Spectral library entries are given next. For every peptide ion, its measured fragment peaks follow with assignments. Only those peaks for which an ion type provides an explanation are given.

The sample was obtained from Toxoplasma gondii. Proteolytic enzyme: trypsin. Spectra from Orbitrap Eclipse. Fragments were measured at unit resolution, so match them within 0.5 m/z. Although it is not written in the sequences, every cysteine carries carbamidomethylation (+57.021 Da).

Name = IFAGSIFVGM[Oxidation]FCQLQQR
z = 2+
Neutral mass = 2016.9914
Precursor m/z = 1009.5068
m/z,rel. int.,annotation
120.06,248,F immonium
175.12,218,y1
233.20,284,a2
261.18,292,b2
303.20,232,y2
332.25,131,b3
414.29,146,y3-NH3
431.29,361,y3
448.27,168,a5
458.25,411,b5-H2O
459.27,169,b5-H2O isotope
476.32,159,b5
544.40,295,y4
561.48,123,a6
571.40,214,b6-H2O
672.44,196,y5
708.55,154,a7
715.64,139,y11++
832.53,333,y6
833.55,172,y6 isotope
979.58,326,y7
980.61,229,y7 isotope
1183.65,999,y9
1184.68,604,y9 isotope
1282.75,492,y10
1283.81,312,y10 isotope
1429.83,531,y11
1430.82,427,y11 isotope
Probability correct: 99%

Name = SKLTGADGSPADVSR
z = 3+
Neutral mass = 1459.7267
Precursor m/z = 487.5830
m/z,rel. int.,annotation
175.13,168,y1
199.17,455,b2-NH3
216.15,158,b2
262.17,80,y2
311.20,79,b3-H2O
322.85,875,y6++
329.20,98,b3
361.29,452,y3
365.96,112,b8++
430.45,109,b4
470.32,90,b5-NH3
476.29,483,y4
477.27,114,y4 isotope
547.32,554,y5
548.41,245,y5 isotope
558.34,91,b6
644.44,999,y6
645.39,330,y6 isotope
730.50,248,b8
799.46,101,b9-H2O
817.52,129,b9
Probability correct: 99%

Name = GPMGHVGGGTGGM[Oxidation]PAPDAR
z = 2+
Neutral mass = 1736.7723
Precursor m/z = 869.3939
m/z,rel. int.,annotation
110.09,106,H immonium
155.08,96,b2
175.09,134,y1
229.16,96,y2-NH3
246.17,999,y2
452.25,255,a5
458.35,247,y4
480.29,628,b5
481.21,182,b5 isotope
551.35,528,a6
561.36,119,b6-H2O
579.34,860,b6
580.33,213,b6 isotope
626.37,375,y6
636.31,119,b7
698.67,248,y15++
727.00,240,y16++
792.58,97,y17++
833.47,86,b10-H2O
851.60,300,b10
852.58,110,b10 isotope
860.32,280,p-H2O++
887.50,88,y9
1102.63,137,y12
1112.62,81,b13
1159.65,723,y13
1160.66,242,y13 isotope
1258.76,308,y14
1259.76,130,y14 isotope
Probability correct: 99%

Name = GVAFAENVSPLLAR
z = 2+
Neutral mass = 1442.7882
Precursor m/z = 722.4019
m/z,rel. int.,annotation
120.11,193,F immonium
129.13,209,a2
157.10,226,b2
175.09,134,y1
228.17,377,b3
246.22,100,y2
347.25,146,a4
375.23,111,b4
418.30,120,a5
428.24,69,b5-H2O
446.36,134,b5
547.32,83,a6
569.44,391,y5
570.50,137,y5 isotope
575.31,71,b6
644.37,69,y12++
656.51,999,y6
657.46,247,y6 isotope
713.46,94,p-H2O++
755.58,305,y7
756.55,129,y7 isotope
869.64,476,y8
870.67,242,y8 isotope
980.69,71,y9-H2O
998.68,611,y9
999.70,258,y9 isotope
1069.73,603,y10
1070.76,320,y10 isotope
1216.85,172,y11
1217.80,88,y11 isotope
Probability correct: 99%

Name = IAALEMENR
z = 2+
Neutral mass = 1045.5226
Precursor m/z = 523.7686
m/z,rel. int.,annotation
157.14,695,a2 or y1-H2O
175.15,554,y1
185.12,946,b2
256.25,501,b3
418.20,425,y3
549.29,605,y4
678.31,999,y5
679.39,318,y5 isotope
791.48,431,y6
862.49,945,y7
863.53,548,y7 isotope
933.59,554,y8
934.60,364,y8 isotope
Probability correct: 99%